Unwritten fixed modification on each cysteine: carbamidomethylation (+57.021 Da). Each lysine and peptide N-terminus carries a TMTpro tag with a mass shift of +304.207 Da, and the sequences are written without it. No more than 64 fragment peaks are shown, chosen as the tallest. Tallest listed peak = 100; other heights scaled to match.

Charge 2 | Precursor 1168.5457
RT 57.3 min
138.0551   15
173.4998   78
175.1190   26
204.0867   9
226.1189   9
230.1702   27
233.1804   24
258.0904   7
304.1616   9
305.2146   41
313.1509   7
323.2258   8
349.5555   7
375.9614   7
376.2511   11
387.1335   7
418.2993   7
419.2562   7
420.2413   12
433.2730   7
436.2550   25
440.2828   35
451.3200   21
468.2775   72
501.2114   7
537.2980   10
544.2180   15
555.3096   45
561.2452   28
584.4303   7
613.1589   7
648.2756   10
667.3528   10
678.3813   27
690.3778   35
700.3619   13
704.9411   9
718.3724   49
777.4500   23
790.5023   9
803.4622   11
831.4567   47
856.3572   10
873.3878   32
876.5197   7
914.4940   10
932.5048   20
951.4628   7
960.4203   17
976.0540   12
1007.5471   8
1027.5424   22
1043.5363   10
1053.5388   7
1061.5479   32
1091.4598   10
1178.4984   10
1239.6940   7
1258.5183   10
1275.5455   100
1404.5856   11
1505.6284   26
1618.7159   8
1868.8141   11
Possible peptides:
- YSYLTEPSMSPQSPCER 99%
Modifications: only the fixed ones
Explained intensity: 65%
Bond coverage: 14 of 16
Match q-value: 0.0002
Neutral mass: 2335.077 Da
Order not fixed by the main ion series: P11-Q12, P14-C15
Peak identities: y1 175.12, y2 304.16, y4 561.25, y5 648.28, y7 873.39, y8 960.42, y9 1091.46, y10 1178.50, y11 1275.55, y12 1404.59, y13 1505.63, y14 1618.72, y16 1868.81, b1 468.28, b2 555.31, b3 718.37, b4 831.46, b5 932.50, b6 1061.55, y4-NH3 544.22, y7-NH3 856.36, y11-NH3 1258.52, b2-H2O 537.30, b3-H2O 700.36, b5-H2O 914.49, b6-H2O 1043.54, a1 440.28, a3 690.38, a4 803.46, int(PQ) 226.12, int(PC) 258.09, int(SPQ) 313.15, int(PCE) 387.13, intact tag 305.21

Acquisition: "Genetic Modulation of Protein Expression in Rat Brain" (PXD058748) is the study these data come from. This sample is of Rattus norvegicus origin. The sample: material: whole brain. Peptides were generated by digestion with trypsin. Acquired on Orbitrap Fusion with HCD.